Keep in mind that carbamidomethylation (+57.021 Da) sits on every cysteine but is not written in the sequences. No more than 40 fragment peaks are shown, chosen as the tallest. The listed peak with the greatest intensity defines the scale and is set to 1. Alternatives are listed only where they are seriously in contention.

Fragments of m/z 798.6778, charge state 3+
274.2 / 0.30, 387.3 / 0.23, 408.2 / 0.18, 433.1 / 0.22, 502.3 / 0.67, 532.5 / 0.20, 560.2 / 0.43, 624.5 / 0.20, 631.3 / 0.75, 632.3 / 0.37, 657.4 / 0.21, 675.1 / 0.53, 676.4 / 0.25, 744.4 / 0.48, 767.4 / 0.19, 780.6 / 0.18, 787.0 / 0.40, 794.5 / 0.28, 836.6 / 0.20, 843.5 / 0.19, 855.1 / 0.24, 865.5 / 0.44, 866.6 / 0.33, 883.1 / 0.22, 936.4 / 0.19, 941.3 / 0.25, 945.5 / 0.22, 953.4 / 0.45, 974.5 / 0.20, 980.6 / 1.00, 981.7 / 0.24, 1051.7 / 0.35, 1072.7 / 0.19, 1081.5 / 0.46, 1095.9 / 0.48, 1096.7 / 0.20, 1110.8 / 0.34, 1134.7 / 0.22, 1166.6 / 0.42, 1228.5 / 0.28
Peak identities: 274.2 = y2 +VR | 387.3 = y3 +I | 502.3 = y4 +D | 631.3 = y5 +E | 794.5 = y6 +Y | 865.5 = y7 +A | 980.6 = y8 +D | 1166.6 = y9 +W | 657.4 = y10^2 +F | 787.0 = y12^2 +MQ | 560.2 = b5 | 675.1 = b6 +D | 953.4 = b8 +FM | 1081.5 = b9 +Q | 1228.5 = b10 +F | 1110.8 = b18^2 | 974.5 = y15-H2O^2 | 936.4 = b8-NH3 | 532.5 = b9-H2O^2 | 632.3 = y5 M+1 | 981.7 = y8 M+1
ID: DAQNMDFMQFWDAYEDIVR
Confidence: high, 99%
Lower-ranked matches: nothing close
Explained intensity: 64%
Bond coverage: 14 of 18
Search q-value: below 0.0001
Protein match: Alpha-ketoglutarate decarboxylase (kgd, U1F1W3)
Protein positions: 256-274
Protein's organism: Cutibacterium granulosum
Measured neutral mass: 2393.012 Da

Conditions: Taxon: Cutibacterium granulosum DSM 20700. Proteins were digested with trypsin. Tandem mass spectra were obtained on Orbitrap Fusion Lumos by means of CID fragmentation. The fragment scans are low resolution (about ±0.5 m/z).